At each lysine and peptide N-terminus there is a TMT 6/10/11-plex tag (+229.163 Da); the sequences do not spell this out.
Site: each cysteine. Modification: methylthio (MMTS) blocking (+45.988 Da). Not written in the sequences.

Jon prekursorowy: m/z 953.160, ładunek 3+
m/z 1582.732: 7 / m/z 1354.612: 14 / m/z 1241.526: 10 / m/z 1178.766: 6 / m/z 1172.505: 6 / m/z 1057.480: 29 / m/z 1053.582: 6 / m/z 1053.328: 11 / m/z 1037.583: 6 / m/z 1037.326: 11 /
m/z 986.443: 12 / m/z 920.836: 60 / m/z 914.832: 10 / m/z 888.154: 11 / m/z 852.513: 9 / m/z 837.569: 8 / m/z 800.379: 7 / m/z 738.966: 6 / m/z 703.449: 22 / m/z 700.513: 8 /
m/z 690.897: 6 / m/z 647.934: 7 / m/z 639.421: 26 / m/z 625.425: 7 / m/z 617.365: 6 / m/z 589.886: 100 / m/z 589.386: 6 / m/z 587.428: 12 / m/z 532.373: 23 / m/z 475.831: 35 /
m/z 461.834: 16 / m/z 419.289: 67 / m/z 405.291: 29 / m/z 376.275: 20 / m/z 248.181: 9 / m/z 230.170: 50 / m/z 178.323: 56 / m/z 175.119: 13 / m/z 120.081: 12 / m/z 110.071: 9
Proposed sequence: KLHIIDVQLS(ph)DAGEYTCVLR, probability 99%
Mods: phosphorylation on S10
Chemical formula: C117[13C]8H208N29[15N]2O38PS2
Theoretical neutral mass: 2856.4685 Da
Matched intensity: 60%
Bond coverage: 13 of 19
Protein's organism: Mus musculus
Precursor neutral mass: 2856.458 Da
Residues the ladder does not order: L9-S10, G13-E14, Y15-L19
Identified fragments:
589.89 b6 2+
419.29 b3 2+
230.17 intact tag
475.83 b4 2+
1057.48 y9
639.42 b7 2+
532.37 b5 2+
703.45 b8 2+
1354.61 y12-H3PO4
175.12 y1
986.44 y8
587.43 b1
1241.53 y11-H3PO4
110.07 Imm-H
837.57 b3
700.51 b2
800.38 y6
1178.77 b6
1172.51 y10

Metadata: Species sampled: Mus musculus. Conditions of this sample: strain: C57BL/6J; material: quadriceps muscle; extract: TiO2 phosphopeptide enrichment (acetyl-lysine flow-through); sex: male; mixed groups: young, aged, aged + Corylin, pooled reference. Proteins were proteolysed with trypsin. Tandem mass spectra were obtained on Orbitrap Fusion Lumos.